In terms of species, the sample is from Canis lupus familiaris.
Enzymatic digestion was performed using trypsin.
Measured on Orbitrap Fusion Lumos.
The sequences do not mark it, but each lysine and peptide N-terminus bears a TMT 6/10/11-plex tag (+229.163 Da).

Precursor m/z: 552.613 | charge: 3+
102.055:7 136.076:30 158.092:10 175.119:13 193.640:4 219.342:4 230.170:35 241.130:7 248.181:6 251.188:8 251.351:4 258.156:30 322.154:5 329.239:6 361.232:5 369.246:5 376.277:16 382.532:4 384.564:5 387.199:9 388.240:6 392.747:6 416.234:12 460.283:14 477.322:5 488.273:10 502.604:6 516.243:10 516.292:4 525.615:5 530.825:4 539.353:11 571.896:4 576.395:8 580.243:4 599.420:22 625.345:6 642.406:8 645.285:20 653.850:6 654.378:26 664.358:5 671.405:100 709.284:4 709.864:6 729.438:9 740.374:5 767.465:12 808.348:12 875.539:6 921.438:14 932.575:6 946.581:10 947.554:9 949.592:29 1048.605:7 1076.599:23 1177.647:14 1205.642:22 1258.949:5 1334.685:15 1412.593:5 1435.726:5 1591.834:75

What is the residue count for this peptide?
11 residues.

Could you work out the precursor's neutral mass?
In daltons, 1654.817, from (m/z − 1.00728) × 3.

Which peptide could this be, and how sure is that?
RLGDLYEEEM[+15.9949]R (99%)

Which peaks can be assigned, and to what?
m/z 671.405: b4
m/z 230.170: tag ion
m/z 258.156: y2-CH4SO
m/z 136.076: Imm-Y
m/z 654.378: b4-NH3
m/z 1076.599: b7
m/z 1205.642: b8
m/z 645.285: y5-CH4SO
m/z 1334.685: b9
m/z 921.438: y7-CH4SO
m/z 1177.647: a8
m/z 175.119: y1
m/z 808.348: y6-CH4SO
m/z 767.465: b5-NH3
m/z 539.353: b3-NH3
m/z 516.243: y4-CH4SO
m/z 158.092: y1-NH3
m/z 387.199: y3-CH4SO
m/z 947.554: b6
m/z 102.055: Imm-E
m/z 1048.605: a7
m/z 392.747: b5++
m/z 322.154: y2
m/z 193.640: b1++
m/z 580.243: y4
m/z 709.284: y5

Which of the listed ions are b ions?
b1, b4, b5, b6, b7, b8 and b9.

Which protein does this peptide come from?
Vimentin (VIM, A0A8C0N8E3), residues 145 to 155 (shared; other genes: 1).

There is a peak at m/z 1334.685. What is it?
m/z 1334.685 is b9: the first 9 residues (RLGDLYEEE), charge 1+.

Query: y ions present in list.
y1, y2, y4 and y5.